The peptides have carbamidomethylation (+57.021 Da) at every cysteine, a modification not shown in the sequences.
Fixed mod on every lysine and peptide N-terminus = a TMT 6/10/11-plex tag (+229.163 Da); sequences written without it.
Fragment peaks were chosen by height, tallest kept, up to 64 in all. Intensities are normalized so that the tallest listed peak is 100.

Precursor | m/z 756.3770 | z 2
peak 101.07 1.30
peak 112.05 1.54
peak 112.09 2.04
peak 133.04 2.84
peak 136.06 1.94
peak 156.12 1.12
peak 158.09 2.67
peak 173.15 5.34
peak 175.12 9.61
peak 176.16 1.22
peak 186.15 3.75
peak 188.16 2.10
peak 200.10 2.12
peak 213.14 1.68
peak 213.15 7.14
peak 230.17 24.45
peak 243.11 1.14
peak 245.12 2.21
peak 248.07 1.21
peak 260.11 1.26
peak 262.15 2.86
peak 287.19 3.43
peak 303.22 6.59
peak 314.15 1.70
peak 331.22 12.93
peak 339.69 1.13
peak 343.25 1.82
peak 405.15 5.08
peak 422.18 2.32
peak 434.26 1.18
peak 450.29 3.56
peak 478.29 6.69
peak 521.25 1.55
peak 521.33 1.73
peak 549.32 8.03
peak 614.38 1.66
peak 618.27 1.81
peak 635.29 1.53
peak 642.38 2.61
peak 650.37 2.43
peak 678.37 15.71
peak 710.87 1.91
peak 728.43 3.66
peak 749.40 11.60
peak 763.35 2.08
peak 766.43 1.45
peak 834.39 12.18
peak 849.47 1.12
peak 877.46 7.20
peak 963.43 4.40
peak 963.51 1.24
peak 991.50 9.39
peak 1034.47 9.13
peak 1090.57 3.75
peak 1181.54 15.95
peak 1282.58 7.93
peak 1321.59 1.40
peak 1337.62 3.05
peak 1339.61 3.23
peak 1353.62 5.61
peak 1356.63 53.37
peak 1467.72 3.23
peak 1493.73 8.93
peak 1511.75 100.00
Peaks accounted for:
1511.75 precursor
230.17 tag ion
1181.54 y10
678.37 b4
331.22 b1
834.39 y7
749.40 b5
175.12 y1
991.50 b7
1034.47 y9
549.32 b3
877.46 b6
478.29 b2
303.22 a1
405.15 y3-17
963.43 y8
1090.57 b8
450.29 a2
262.15 y2
133.04 imm(C(cam))
158.09 y1-17
650.37 a4
422.18 y3
245.12 y2-17
763.35 y6
112.09 imm(R-17)
618.27 y5-17
521.33 a3
314.15 internal AQN
521.25 y4
635.29 y5
101.07 imm(Q)
963.51 a7
849.47 a6
Rank 1: TFAEAQNVCSR 0.99
Modified residues: only the fixed ones; Monoisotopic mass: 1510.7401 Da; Bond coverage: 10 of 10; Taxon: Homo sapiens; Observed mass: 1510.739 Da; Order taken from the database: none

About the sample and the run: This sample is of Homo sapiens origin. Recorded for this sample: material: esophageal biopsy; multiplexed: Barrett's esophagus, paired adjacent normal and non-Barrett's control biopsies. The protease here was trypsin. Spectra were acquired on Q Exactive HF-X. Processing: isotope clusters collapsed and converted to charge 1; other peaks left as measured.